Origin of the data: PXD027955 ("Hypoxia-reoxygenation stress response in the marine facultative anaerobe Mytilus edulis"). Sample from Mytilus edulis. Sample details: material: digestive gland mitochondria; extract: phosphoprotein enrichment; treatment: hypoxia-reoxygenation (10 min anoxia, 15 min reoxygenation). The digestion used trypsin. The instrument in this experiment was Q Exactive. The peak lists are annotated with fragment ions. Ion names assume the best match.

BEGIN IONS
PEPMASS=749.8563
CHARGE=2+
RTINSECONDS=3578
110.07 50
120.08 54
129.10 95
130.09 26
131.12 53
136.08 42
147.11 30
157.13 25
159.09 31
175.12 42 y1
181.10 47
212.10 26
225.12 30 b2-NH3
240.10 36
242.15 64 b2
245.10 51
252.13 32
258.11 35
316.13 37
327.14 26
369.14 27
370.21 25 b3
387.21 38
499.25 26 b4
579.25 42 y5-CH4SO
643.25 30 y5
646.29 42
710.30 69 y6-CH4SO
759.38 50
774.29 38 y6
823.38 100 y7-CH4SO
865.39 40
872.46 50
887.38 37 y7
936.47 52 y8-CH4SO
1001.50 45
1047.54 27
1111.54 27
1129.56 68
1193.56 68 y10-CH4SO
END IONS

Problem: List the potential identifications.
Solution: LQQEIIMSM[+15.9949]SM[+15.9949]R [strong, 95%]

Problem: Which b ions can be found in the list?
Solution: b2, b3 and b4.

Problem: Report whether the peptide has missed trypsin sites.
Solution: No site was missed.